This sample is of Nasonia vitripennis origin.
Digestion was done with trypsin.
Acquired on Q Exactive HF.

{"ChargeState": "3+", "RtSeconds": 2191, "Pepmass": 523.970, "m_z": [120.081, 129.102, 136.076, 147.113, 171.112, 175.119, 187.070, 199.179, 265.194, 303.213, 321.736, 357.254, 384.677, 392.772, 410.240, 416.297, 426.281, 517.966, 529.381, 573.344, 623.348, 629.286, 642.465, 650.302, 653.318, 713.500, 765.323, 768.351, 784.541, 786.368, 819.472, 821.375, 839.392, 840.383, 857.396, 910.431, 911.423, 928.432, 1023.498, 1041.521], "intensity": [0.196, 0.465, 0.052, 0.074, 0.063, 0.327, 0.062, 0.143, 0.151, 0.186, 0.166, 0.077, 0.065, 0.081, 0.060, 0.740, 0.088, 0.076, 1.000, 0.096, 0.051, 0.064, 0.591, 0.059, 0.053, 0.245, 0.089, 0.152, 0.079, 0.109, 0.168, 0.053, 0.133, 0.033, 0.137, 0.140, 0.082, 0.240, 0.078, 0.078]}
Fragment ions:
171.11 → internal-GL
175.12 → y1
187.07 → b2
265.19 → y4^2
303.21 → y2
321.74 → y5^2
357.25 → y6^2
384.68 → b7-18^2
392.77 → y7^2
410.24 → b4-18
416.30 → y3
517.97 → precursor-18^3
529.38 → y4
642.47 → y5
653.32 → b6-18
713.50 → y6
768.35 → b7-18
784.54 → y7
786.37 → b7
839.39 → b8-18
857.40 → b8
910.43 → b9-18
928.43 → b9
1023.50 → b10-18
1041.52 → b10
First choice: EGLKNEDAALIIKR 99%
Modifications: none
Molecular formula: C68H120N20O22
Intensity explained: 75%
Bonds covered: 8 of 13
Observed mass: 1568.888 Da